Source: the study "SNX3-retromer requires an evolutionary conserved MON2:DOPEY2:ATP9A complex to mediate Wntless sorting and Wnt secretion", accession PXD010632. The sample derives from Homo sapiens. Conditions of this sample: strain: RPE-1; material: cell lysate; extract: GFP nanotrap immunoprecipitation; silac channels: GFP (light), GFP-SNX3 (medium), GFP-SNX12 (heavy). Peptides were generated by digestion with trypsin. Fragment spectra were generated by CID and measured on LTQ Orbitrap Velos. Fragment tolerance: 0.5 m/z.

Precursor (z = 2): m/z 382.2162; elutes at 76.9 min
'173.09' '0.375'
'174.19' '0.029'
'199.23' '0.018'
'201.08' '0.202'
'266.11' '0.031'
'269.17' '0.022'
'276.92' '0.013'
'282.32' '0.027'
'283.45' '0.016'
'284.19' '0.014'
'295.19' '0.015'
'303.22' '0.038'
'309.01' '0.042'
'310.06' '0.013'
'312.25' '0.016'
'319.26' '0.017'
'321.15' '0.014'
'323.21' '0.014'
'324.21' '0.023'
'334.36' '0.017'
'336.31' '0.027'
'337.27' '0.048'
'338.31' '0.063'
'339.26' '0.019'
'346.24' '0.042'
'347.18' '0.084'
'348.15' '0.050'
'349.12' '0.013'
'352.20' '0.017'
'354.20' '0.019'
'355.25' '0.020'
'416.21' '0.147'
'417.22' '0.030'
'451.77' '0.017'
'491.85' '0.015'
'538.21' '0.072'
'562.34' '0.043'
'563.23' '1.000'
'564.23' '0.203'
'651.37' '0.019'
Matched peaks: 173.09 = a2 | 201.08 = b2 | 269.17 = y3 | 282.32 = y5 2+ | 348.15 = b3 | 416.21 = y4 | 417.22 = y4 isotope | 563.23 = y5 | 564.23 = y5 isotope
Best candidate: SLFFGGK[Label:13C(6)15N(2)], 0.95
Modifications: a heavy SILAC label on K7
Calculated mass: 762.4156 Da
Mass error: +3.0 ppm
Share of listed intensity explained: 71%
Cleavages seen: 3 of 6
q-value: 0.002
Stretches of unproven order: S1-L2, G5-K7